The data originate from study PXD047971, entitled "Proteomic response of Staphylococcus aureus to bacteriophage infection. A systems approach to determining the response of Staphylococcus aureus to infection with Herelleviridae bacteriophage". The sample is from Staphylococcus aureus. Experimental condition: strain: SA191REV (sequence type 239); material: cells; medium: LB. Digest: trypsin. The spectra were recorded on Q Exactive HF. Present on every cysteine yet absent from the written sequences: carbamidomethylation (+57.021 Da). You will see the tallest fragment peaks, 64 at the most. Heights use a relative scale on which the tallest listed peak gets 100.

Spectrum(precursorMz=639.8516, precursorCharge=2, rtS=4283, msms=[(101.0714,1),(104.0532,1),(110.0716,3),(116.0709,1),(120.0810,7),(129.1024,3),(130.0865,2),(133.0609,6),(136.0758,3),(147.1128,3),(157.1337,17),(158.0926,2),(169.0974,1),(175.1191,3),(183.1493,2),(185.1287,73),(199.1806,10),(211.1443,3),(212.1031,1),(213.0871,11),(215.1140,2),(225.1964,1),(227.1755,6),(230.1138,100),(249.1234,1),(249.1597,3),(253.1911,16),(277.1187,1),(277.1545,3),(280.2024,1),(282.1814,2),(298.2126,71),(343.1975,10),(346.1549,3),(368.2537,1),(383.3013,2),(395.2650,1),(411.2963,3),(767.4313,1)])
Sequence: IIADSIEAGYVK
Assignment confidence: tentative
Other possibilities: LIADSIEAGYVK (tentative)
The sequence fits with Ile and with Leu.
Neutral mass: 1277.689 Da
Assigned peaks (top candidate):
298.2126 b3
199.1806 a2
227.1755 b2
129.1024 y1-H2O
136.0758 imm Y
147.1128 y1
130.0865 y1-NH3
280.2024 b3-H2O